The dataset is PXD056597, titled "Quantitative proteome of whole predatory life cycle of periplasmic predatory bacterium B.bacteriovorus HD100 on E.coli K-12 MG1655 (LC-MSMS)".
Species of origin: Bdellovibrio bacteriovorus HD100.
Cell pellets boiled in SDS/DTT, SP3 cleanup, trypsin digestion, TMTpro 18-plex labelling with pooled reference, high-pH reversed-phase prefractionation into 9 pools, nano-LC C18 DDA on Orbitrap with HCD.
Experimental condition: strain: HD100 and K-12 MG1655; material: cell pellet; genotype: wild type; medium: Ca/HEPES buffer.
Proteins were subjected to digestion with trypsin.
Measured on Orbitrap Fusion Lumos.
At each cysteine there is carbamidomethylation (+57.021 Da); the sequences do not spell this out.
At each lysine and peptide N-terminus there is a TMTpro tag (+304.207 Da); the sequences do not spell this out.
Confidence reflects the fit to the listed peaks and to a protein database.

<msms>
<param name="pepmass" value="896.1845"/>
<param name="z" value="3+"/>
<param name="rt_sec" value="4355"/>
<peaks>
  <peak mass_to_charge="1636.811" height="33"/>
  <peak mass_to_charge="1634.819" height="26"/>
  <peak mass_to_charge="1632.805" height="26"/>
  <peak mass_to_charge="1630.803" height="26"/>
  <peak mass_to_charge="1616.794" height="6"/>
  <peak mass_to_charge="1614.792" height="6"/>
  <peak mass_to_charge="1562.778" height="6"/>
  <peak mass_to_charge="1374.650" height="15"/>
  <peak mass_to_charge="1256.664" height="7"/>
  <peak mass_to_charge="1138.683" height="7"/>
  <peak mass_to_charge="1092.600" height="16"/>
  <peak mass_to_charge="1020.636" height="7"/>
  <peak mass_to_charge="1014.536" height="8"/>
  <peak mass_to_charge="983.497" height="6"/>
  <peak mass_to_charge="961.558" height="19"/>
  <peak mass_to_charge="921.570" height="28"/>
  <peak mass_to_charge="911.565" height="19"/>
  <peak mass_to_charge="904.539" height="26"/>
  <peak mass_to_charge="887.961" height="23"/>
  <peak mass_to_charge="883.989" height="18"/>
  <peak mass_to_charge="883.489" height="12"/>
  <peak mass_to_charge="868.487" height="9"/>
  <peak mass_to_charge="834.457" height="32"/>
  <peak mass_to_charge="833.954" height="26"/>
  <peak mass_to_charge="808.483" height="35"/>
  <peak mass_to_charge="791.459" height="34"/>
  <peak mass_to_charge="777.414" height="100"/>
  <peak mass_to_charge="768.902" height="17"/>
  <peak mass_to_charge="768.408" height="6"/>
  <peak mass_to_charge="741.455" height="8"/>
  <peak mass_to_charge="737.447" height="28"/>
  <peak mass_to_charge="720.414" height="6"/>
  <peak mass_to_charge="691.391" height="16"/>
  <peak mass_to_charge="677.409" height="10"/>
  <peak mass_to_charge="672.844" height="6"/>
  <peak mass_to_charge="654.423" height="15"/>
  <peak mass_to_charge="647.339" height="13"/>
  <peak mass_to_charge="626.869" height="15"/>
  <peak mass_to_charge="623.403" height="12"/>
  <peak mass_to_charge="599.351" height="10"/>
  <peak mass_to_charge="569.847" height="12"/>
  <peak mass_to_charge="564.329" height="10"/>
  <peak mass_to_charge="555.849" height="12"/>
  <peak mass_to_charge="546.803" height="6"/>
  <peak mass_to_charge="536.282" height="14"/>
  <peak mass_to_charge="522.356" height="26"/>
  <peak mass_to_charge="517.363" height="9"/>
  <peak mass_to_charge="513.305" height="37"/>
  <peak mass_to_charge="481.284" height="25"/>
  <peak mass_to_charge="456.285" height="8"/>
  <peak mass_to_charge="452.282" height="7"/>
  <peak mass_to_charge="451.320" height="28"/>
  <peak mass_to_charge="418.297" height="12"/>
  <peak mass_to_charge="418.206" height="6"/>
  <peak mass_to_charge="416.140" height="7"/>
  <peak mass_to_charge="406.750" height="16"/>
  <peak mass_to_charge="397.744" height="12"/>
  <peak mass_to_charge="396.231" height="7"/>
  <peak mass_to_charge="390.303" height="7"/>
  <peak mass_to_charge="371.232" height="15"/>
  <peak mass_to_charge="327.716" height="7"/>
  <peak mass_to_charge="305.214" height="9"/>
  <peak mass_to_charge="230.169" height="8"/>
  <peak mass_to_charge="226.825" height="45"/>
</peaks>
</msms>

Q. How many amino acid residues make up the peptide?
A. It contains 21 residues.

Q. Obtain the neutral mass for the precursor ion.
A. Taking the proton mass 1.00728 off the m/z and then multiplying by 3 gives 2685.532 Da.

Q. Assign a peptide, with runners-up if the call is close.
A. VIHSAVGGINEGDIVLANTAK, 0.98

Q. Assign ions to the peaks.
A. 777.41 (b13++) | 513.31 (b8++) | 808.48 (y5) | 791.46 (y5-NH3) | 834.46 (b14++ M+1) | 451.32 (y1) | 737.45 (y4) | 921.57 (y6) | 522.36 (y2) | 904.54 (y6-NH3) | 833.95 (b14++) | 911.57 (b6) | 883.99 (b15++ M+1) | 768.90 (b13-NH3++) | 406.75 (b5++) | 691.39 (b11++) | 626.87 (b10++) | 654.42 (b3) | 371.23 (b4++) | 623.40 (y3) | 883.49 (b15++) | 397.74 (b5-H2O++) | 569.85 (b9++) | 517.36 (b2) | 305.21 (cleaved tag) | 456.29 (b6++) | 741.46 (b4) | 1138.68 (b9) | 452.28 (y6-H2O++) | 416.14 (int NEGD) | 1020.64 (y7) | 396.23 (y5-NH3++) | 327.72 (b3++) | 720.41 (y4-NH3) | 768.41 (b13-H2O++)

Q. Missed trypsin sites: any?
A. None present.